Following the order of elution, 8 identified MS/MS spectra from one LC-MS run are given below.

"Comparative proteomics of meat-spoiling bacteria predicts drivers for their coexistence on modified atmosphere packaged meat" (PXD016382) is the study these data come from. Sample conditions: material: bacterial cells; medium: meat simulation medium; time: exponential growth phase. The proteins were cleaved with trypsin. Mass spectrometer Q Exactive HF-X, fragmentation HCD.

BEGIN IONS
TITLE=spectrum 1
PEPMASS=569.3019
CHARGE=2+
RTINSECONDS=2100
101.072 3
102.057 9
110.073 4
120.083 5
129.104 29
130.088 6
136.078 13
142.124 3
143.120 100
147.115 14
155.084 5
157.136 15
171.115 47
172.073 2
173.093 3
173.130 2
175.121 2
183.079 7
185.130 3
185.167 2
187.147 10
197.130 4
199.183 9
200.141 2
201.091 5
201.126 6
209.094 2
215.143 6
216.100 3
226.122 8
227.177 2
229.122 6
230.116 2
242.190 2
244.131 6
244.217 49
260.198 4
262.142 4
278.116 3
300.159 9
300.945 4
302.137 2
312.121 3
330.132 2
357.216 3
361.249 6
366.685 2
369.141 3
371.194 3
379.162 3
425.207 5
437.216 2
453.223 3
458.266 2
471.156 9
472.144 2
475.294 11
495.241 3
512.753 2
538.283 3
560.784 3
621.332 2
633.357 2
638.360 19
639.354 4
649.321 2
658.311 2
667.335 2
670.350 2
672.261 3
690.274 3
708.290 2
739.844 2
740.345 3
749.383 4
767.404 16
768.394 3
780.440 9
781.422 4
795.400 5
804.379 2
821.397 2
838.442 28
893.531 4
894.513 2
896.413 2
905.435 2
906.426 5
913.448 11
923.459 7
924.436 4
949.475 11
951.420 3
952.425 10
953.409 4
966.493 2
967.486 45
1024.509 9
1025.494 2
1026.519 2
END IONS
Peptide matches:
1. AVEAEYNTLK, probability 99%
Identified fragments:
102.057	immonium E
129.104	y1-H2O
130.088	y1-NH3
136.078	immonium Y
143.120	a2
147.115	y1
171.115	b2
173.093	internal EA-CO
183.079	internal EA-H2O
187.147	internal TL-CO
197.130	internal TL-H2O
201.091	internal EA
201.126	internal VE-CO
215.143	internal TL
216.100	internal NT
229.122	internal VE
242.190	y2-H2O
260.198	y2
278.116	internal YN
300.159	b3
312.121	internal EAE-H2O
330.132	internal EAE
361.249	y3
371.194	b4
458.266	y4-NH3
475.294	y4
560.784	parent-NH3^2
621.332	y5-NH3
638.360	y5
767.404	y6
838.442	y7
949.475	y8-H2O
967.486	y8

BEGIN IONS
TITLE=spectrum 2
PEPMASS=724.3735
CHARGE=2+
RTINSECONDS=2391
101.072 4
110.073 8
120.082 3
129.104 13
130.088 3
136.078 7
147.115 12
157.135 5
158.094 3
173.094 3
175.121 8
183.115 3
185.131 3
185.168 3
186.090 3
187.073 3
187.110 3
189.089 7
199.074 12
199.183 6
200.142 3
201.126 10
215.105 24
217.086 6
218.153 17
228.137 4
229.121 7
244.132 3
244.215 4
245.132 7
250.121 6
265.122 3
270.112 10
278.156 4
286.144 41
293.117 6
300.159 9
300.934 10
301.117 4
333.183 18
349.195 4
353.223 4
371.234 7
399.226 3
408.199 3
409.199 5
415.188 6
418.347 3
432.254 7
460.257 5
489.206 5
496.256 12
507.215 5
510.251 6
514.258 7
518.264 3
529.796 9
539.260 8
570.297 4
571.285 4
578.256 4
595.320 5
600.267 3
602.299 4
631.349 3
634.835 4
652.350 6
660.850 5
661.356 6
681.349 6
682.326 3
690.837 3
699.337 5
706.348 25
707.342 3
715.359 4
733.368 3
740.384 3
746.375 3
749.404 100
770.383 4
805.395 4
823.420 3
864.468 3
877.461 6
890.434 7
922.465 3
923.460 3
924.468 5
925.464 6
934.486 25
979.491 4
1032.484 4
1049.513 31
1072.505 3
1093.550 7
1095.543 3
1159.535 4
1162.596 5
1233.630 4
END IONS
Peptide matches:
1. VDALDGQPGVYSAR, probability 99%
Identified fragments:
101.072	immonium Q
136.078	immonium Y
157.135	internal AL-CO
158.094	y1-NH3
175.121	y1
185.131	internal AL
186.090	internal GQ
187.073	internal DA
187.110	a2
201.126	internal LD-CO
215.105	b2
229.121	internal LD
286.144	b3
300.159	internal DAL
301.117	internal DGQ
371.234	a4
399.226	b4
415.188	internal DALD
496.256	y4
514.258	b5
571.285	b6
595.320	y5
652.350	y6
699.337	b7
715.359	parent-H2O^2
749.404	y7
877.461	y8
934.486	y9
1032.484	y10-NH3
1049.513	y10
1162.596	y11
1233.630	y12

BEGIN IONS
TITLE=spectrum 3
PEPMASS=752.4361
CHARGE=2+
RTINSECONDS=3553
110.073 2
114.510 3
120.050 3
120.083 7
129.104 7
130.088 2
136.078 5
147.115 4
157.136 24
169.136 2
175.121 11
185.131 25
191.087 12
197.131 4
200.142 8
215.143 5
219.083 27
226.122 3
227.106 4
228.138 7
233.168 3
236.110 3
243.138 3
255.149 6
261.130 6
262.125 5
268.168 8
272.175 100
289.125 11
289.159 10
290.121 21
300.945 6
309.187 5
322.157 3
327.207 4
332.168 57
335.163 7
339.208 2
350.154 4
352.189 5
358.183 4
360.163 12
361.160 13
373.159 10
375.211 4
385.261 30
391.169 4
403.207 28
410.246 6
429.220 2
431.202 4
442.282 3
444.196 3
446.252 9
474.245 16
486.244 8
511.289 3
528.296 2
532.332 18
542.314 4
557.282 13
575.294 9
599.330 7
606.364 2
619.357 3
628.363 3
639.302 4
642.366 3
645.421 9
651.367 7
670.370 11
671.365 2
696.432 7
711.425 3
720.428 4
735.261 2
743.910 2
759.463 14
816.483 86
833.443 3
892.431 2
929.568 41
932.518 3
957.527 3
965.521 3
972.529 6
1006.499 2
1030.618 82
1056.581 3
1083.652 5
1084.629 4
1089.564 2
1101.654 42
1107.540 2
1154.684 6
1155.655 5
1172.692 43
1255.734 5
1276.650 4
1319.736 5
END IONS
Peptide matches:
1. AIM[Oxidation]AATLGNLFIPR, probability 90%
Identified fragments:
120.083	immonium F
157.136	a2
175.121	y1
185.131	b2
191.087	internal M[Oxidation]A-CO
197.131	internal TL-H2O
200.142	internal NL-CO
215.143	internal TL
219.083	internal M[Oxidation]A
228.138	internal NL
255.149	y2-NH3
261.130	internal IM[Oxidation]
268.168	b3-CH4SO
272.175	y2
290.121	internal M[Oxidation]AA
332.168	b3
339.208	b4-CH4SO
375.211	a4
385.261	y3
391.169	internal M[Oxidation]AAT
403.207	b4
410.246	b5-CH4SO
446.252	a5
474.245	b5
532.332	y4
557.282	b6-H2O
575.294	b6
645.421	y5
651.367	y12-H2O^2
670.370	b7-H2O
720.428	parent-CH4SO^2
759.463	y6
816.483	y7
929.568	y8
972.529	b10
1030.618	y9
1083.652	y10-H2O
1084.629	y10-NH3
1101.654	y10
1154.684	y11-H2O
1172.692	y11
1255.734	y12-CH4SO
1319.736	y12

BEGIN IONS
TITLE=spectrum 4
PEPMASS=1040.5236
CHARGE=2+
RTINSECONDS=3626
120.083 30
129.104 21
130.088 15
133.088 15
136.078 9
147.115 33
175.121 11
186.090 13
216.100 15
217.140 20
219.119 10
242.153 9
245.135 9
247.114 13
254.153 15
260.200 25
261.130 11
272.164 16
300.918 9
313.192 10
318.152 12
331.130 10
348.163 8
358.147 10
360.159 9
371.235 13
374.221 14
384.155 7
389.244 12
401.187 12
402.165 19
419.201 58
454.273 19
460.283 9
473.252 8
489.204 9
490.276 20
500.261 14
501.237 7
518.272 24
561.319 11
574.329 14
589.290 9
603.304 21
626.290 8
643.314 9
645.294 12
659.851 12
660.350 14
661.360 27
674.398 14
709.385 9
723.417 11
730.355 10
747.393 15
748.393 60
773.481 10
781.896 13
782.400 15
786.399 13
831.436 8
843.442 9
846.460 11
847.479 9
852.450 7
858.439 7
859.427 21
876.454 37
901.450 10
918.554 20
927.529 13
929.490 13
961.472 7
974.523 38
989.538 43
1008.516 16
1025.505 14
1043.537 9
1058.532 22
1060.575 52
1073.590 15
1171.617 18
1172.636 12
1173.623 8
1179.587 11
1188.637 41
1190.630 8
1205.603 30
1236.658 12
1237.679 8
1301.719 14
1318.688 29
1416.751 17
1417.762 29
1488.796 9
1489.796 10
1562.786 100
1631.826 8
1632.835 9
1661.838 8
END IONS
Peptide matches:
1. ASIM[Oxidation]VPNDYVGAVMEIAQR, probability 90%
Identified fragments:
136.078	immonium Y
175.121	y1
254.153	b3-H2O
272.164	b3
313.192	internal IAQ
348.163	internal SIM[Oxidation]
374.221	y3
401.187	b4-H2O
419.201	b4
454.273	b5-CH4SO
473.252	internal VMEI
490.276	a5
500.261	b5-H2O
518.272	b5
747.393	y6
781.896	y14^2
782.400	y14^2+i
831.436	y15^2
846.460	y7
974.523	y9
1073.590	y10
1236.658	y11
1562.786	y14
1661.838	y15

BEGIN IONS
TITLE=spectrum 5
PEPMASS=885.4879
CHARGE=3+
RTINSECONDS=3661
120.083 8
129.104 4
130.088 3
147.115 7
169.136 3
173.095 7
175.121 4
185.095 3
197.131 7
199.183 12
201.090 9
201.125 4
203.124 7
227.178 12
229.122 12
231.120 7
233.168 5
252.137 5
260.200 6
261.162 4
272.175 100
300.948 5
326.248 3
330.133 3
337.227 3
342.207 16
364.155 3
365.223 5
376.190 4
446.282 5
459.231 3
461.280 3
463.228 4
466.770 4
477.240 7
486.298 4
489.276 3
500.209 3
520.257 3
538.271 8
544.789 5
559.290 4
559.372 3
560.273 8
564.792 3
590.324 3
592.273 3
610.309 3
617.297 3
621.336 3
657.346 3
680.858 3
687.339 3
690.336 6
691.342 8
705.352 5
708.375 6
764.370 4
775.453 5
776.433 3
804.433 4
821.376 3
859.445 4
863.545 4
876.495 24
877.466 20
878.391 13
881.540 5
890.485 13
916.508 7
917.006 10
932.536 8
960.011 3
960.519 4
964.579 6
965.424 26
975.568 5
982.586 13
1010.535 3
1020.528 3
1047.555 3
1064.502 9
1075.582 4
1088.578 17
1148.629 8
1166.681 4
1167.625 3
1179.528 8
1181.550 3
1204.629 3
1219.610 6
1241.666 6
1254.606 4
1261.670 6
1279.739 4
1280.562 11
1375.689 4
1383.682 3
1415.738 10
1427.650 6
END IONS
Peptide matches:
1. IIVFGHTITPSLNGDNVTTDLWIK, probability 90%
Identified fragments:
120.083	immonium F
129.104	y1-H2O
130.088	y1-NH3
147.115	y1
199.183	a2
227.178	b2
260.200	y2
326.248	b3
446.282	y3
559.372	y4
775.453	y6
876.495	y7
881.540	b8
964.579	b9-H2O
975.568	y8
982.586	b9
1166.681	b11
1204.629	y10
1261.670	y11
1375.689	y12
Likely co-fragmented peptide: EHSALPELPPGLPVMPTEFQPELK [z=3] - y4 486.298, b5 538.271, b7 764.370, y9 1088.578, y10 1219.610, b12 1241.666, y12 1415.738

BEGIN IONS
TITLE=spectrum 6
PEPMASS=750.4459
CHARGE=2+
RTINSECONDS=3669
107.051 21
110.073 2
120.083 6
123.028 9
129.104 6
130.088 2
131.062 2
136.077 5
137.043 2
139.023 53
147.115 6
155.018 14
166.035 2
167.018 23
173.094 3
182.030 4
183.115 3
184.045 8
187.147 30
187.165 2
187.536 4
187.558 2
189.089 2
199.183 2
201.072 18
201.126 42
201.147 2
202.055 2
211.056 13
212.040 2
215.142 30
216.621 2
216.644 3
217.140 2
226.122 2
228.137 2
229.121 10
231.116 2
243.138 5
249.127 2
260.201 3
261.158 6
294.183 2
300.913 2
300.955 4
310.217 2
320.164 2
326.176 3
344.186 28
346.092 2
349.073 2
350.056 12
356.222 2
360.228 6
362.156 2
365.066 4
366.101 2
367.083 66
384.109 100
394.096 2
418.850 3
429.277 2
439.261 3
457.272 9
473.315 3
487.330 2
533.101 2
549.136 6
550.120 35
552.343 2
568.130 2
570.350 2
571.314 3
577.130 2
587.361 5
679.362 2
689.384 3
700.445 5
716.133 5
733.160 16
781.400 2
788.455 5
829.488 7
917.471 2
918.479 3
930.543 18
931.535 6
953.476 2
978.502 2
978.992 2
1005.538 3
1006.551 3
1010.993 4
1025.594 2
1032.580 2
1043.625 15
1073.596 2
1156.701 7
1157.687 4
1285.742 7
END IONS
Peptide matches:
1. TLEILTELNIVNK, probability 99%
Identified fragments:
129.104	y1-H2O
130.088	y1-NH3
147.115	y1
187.147	a2
215.142	b2
261.158	y2
326.176	b3-H2O
344.186	b3
356.222	internal LEI
360.228	y3
429.277	a4
439.261	b4-H2O
457.272	b4
473.315	y4
552.343	b5-H2O
587.361	y5
700.445	y6
829.488	y7
930.543	y8
1043.625	y9
1156.701	y10
1285.742	y11

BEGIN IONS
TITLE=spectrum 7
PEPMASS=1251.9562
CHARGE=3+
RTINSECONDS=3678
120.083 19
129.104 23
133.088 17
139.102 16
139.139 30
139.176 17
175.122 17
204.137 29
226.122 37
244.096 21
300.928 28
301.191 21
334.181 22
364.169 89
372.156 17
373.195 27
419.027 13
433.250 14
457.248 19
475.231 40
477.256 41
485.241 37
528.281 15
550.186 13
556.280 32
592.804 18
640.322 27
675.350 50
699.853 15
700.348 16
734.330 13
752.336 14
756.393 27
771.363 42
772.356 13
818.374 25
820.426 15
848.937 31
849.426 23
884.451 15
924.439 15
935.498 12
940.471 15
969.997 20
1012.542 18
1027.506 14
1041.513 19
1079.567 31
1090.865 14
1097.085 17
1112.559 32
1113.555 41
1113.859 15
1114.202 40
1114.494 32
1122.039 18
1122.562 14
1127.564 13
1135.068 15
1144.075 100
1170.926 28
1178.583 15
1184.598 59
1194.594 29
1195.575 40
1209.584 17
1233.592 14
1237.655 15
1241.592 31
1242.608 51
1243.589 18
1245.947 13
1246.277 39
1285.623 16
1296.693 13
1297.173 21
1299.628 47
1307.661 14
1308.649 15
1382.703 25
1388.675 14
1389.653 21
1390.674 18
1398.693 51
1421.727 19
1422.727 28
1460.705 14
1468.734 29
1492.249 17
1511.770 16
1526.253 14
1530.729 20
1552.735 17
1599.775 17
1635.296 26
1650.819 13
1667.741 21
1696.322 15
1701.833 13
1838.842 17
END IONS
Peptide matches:
1. GADAGLAFDGDGDRVIAVDELGQIVDGDKIMYIC[Carbamidomethyl]GK, probability 99%
Identified fragments:
120.083	immonium F
129.104	y1-H2O
204.137	y2
244.096	b3
364.169	y3
372.156	b5
457.248	a6
477.256	y4
485.241	b6
528.281	a7
556.280	b7
592.804	y10^2
640.322	y5
699.853	y12^2
700.348	y12^2+i
756.393	y13^2
771.363	y6
818.374	b9
820.426	y14^2
848.937	y15^2
884.451	y7
969.997	y17^2
1012.542	y8
1027.506	y18^2
1112.559	y20^2
1122.039	b23^2
1127.564	y9
1170.926	y33^3
1178.583	b24^2
1184.598	y10
1245.947	parent-H2O^3
1246.277	parent-NH3^3
1285.623	b26^2
1296.693	y23^2
1299.628	y11
1382.703	y25^2
1398.693	y12
1468.734	y27^2
1492.249	b30^2
1511.770	y13
1526.253	y28^2
1530.729	b16
1599.775	y29^2
1635.296	y30^2
Likely co-fragmented peptide: NTPQFYTDLNIDGSFISLGENR [z=2] - y1 175.122, y4 475.231, y6 675.350, y8 935.498, y11 1194.594

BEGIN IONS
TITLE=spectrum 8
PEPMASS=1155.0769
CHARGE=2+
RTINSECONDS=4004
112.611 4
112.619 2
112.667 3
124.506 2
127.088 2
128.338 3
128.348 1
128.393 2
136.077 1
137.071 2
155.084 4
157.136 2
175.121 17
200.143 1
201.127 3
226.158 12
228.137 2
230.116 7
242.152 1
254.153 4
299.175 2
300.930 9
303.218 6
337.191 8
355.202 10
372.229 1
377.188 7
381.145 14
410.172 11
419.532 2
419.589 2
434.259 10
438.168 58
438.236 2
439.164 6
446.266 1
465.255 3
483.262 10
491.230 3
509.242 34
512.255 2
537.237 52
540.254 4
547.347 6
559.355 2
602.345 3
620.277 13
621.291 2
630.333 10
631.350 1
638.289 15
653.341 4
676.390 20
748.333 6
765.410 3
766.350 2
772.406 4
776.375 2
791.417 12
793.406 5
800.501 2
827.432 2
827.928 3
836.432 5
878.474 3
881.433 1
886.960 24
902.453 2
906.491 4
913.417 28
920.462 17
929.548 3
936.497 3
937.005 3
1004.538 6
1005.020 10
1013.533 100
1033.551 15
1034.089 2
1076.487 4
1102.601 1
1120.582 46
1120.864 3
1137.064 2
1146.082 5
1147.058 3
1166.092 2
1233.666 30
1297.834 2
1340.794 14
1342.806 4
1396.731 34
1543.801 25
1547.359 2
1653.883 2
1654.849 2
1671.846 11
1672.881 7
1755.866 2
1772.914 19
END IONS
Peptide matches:
1. [Gln->pyro-Glu]-QGDPGVTQFYLSLEDELMKR, probability 99%
Identified fragments:
127.088	internal PG-CO
136.077	immonium Y
155.084	internal PG
175.121	y1
201.127	internal VT
230.116	internal TQ
254.153	internal PGV
303.218	y2
355.202	internal PGVT
377.188	internal TQF
381.145	b4
410.172	a5
434.259	y3
438.168	b5
483.262	internal PGVTQ
509.242	a6
537.237	b6
540.254	internal TQFY
547.347	y4
620.277	b7-H2O
630.333	internal PGVTQF
638.289	b7
676.390	y5
748.333	b8-H2O
766.350	b8
772.406	y12^2
791.417	y6
827.432	y13-H2O^2
827.928	y13-NH3^2
836.432	y13^2
886.960	y14^2
902.453	y7-H2O
913.417	b9
920.462	y7
936.497	y15^2
937.005	y15^2+i
1005.020	y17-NH3^2
1013.533	y17^2
1033.551	y8
1076.487	b10
1120.582	y9
1233.666	y10
1396.731	y11
1543.801	y12
1654.849	y13-NH3
1772.914	y14